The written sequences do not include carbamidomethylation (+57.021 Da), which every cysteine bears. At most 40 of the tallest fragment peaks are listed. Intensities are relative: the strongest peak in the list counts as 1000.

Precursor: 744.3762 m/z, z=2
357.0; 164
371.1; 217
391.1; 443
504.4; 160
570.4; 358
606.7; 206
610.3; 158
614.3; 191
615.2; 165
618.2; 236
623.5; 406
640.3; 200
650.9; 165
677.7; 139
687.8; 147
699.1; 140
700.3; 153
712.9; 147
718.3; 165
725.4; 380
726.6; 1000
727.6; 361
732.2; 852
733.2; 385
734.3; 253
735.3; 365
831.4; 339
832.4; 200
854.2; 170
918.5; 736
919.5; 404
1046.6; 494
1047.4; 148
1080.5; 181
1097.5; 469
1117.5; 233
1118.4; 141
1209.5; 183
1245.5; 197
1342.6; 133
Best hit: IEQAQSVNNIESR [99%]
Mods: none
Elemental formula: C60H102N20O24
Bond coverage: 10 of 12
Source protein: Deoxyhypusine hydroxylase (KP509_11G022400, A0A8T2TTK7)
Taxon: Ceratopteris richardii
Precursor neutral mass: 1486.738 Da
Order not fixed by the main ion series: E11-R13
Assigned peaks: 371.1 b3; 391.1 y3; 504.4 y4; 570.4 b5; 614.3 y11-H2O(2+); 618.2 y5; 623.5 y11(2+); 687.8 y12(2+); 732.2 y6; 733.2 y6 13C; 735.3 p-H2O(2+); 831.4 y7; 832.4 y7 13C; 918.5 y8; 919.5 y8 13C; 1046.6 y9; 1047.4 y9 13C; 1080.5 b10-NH3; 1097.5 b10; 1117.5 y10; 1118.4 y10 13C; 1209.5 b11-NH3; 1245.5 y11

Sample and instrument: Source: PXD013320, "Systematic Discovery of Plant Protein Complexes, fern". Material from Ceratopteris richardii was analysed. Proteins were proteolysed with trypsin. Spectra were acquired on Orbitrap Fusion. Fragment masses are of low resolution, good to about 0.5 m/z.